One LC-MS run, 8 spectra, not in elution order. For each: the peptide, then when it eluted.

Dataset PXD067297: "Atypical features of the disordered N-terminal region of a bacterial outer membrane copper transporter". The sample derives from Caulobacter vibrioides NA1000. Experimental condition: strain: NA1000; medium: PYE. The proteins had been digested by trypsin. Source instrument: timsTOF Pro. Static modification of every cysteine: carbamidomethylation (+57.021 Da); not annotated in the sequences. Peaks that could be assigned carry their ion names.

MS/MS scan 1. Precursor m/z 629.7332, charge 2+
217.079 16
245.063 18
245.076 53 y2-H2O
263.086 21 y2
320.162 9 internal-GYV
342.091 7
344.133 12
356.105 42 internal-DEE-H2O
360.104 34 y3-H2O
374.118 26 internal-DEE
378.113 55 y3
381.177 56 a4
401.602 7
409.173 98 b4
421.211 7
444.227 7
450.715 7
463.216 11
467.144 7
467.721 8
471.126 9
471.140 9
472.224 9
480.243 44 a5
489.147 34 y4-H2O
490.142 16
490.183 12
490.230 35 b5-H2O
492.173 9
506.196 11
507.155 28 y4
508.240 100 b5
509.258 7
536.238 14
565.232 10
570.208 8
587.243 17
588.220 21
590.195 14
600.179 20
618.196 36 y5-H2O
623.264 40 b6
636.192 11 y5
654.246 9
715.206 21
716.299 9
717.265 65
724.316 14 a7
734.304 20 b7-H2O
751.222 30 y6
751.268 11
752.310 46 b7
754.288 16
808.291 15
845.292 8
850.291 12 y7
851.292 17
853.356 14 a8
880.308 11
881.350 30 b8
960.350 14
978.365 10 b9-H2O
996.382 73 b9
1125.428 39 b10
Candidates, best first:
1. STGYVDEEDED (99%)
RT: 16.6 min

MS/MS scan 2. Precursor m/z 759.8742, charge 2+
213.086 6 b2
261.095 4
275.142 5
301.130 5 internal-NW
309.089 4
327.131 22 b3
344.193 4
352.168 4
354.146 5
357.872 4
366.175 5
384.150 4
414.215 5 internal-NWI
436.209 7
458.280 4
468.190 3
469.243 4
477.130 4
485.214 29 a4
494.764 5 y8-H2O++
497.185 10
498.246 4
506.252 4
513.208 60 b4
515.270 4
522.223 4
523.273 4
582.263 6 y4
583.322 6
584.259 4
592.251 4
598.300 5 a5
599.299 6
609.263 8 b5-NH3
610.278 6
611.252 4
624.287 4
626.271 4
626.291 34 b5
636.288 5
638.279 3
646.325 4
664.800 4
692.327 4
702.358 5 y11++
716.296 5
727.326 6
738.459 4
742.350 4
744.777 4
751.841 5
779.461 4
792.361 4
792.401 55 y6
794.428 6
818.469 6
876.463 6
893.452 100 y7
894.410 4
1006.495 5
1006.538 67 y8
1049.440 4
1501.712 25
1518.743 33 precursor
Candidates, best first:
1. DPNWITPLFMER (99%)
RT: 54.7 min

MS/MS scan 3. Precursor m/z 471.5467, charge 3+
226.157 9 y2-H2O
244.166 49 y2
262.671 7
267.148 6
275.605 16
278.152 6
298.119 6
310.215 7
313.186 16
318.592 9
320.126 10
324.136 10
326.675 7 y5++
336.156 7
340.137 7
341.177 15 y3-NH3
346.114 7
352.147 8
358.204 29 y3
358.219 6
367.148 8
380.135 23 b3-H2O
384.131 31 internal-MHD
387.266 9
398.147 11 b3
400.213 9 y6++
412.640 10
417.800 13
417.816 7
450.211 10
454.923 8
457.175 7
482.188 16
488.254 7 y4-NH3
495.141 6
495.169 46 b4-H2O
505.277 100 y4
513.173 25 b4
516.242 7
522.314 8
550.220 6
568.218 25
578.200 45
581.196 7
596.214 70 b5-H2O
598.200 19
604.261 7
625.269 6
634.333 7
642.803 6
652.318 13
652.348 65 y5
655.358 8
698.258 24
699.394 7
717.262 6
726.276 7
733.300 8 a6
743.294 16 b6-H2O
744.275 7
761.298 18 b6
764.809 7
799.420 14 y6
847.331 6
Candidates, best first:
1. EMHDTFFFNPK (99%)
RT: 36.2 min

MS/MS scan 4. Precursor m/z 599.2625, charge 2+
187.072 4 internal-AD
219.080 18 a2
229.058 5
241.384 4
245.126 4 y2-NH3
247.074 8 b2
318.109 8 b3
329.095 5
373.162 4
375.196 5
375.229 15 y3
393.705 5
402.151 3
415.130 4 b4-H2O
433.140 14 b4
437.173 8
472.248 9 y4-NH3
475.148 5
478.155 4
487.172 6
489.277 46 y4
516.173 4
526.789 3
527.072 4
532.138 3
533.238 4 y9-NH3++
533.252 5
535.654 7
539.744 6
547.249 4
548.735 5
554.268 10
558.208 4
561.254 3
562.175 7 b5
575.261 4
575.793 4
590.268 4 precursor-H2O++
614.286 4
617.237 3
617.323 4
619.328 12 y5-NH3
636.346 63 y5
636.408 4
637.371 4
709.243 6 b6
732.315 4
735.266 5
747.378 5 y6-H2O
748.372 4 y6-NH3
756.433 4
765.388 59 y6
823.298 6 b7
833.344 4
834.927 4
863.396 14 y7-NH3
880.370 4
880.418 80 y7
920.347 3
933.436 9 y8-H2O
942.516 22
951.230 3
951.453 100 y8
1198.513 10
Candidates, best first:
1. DMADEFNISR (99%)
RT: 33.5 min

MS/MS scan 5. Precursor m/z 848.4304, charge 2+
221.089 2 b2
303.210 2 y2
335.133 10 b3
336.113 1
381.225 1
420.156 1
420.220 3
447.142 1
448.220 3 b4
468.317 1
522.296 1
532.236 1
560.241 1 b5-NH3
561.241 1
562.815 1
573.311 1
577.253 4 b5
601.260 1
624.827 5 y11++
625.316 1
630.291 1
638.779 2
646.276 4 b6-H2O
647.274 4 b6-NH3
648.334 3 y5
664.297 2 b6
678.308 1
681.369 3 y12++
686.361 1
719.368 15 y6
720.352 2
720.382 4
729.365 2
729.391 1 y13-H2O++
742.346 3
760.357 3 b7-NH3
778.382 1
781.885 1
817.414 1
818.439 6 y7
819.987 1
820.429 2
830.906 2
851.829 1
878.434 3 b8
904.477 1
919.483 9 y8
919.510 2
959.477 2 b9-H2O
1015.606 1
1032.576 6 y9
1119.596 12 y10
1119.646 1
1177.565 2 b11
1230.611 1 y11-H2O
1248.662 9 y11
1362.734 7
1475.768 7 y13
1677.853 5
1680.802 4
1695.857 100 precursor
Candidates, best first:
1. GYNIESLTVAETDRK (99%)
RT: 32.1 min

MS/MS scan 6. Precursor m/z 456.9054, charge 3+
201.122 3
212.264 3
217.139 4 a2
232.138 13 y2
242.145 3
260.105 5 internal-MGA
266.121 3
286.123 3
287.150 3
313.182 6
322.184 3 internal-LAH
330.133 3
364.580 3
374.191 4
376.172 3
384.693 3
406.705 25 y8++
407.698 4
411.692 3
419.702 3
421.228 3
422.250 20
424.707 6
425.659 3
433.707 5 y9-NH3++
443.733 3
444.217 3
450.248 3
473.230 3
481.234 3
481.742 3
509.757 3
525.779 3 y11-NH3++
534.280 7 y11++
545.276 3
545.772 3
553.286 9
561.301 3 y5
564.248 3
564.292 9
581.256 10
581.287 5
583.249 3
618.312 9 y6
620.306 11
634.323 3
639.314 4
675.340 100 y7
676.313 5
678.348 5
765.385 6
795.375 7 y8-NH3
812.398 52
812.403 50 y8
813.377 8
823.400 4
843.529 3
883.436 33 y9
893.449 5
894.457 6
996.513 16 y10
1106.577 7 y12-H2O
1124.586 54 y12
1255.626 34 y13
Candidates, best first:
1. LMGALAHGGTLDGR (99%)
RT: 25.7 min

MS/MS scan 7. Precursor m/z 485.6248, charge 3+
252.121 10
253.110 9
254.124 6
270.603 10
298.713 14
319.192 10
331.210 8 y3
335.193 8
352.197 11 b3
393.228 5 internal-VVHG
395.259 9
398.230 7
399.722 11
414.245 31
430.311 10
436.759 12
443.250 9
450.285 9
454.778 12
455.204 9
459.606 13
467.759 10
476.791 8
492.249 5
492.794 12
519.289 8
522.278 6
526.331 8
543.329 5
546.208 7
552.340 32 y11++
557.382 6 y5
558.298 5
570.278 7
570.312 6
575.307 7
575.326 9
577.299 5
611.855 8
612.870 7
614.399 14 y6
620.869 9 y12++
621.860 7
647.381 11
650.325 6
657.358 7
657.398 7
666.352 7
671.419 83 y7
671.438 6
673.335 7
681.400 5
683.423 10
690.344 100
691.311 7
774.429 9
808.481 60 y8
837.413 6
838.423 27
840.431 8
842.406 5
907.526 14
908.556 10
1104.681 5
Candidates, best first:
1. TLHPVVHGGLLGVR (99%)
RT: 29.0 min

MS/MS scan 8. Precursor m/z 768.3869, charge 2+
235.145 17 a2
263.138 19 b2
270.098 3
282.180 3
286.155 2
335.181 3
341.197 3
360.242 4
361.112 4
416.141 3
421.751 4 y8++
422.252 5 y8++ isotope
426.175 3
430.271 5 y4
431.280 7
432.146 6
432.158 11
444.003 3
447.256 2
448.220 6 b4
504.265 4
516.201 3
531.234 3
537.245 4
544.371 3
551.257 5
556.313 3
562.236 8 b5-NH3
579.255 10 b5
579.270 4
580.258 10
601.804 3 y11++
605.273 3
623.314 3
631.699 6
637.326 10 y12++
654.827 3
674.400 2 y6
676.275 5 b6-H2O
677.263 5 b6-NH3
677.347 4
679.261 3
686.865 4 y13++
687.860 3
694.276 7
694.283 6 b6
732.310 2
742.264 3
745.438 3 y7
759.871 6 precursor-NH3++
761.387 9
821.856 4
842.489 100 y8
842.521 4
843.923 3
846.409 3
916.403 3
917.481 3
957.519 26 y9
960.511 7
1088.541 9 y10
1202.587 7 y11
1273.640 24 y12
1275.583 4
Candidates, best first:
1. YVANMDPAMLALAR (99%)
RT: 45.1 min